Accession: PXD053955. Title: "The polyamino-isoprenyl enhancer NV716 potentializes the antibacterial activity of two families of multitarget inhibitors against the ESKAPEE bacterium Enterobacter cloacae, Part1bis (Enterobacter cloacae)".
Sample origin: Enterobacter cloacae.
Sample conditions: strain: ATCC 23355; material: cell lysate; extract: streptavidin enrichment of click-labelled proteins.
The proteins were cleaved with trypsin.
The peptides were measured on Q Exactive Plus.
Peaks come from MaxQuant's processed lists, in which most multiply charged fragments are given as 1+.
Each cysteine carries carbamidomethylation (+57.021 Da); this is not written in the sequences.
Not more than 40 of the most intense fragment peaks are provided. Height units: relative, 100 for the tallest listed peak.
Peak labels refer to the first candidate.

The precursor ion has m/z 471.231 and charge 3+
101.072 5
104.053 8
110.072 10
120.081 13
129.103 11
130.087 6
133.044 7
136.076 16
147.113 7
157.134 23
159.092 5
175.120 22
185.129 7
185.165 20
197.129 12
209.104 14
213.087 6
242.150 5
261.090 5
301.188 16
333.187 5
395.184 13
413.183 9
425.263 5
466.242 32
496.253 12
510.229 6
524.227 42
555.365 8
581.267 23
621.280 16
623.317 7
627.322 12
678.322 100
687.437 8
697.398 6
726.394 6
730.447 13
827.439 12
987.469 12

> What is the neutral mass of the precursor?
That works out to 1410.671 Da: (m/z − 1.00728) × 3.

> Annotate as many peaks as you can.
[(175.120, "y1 +R"), (466.242, "y3 +YQ"), (581.267, "y4 +D"), (678.322, "y5 +P"), (209.104, "b2 +AH"), (395.184, "b3 +W"), (524.227, "b4 +E"), (621.280, "b5 +P"), (213.087, "internal PD"), (413.183, "internal WEP"), (101.072, "imm Q"), (110.072, "imm H"), (136.076, "imm Y"), (159.092, "imm W")]

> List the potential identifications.
AHWEPLPDYQR, almost certain

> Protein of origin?
Glyoxylate/hydroxypyruvate reductase A (ghrA, A0A7H8UJ44), residues 124 to 134.

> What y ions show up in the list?
y1, y3, y4 and y5.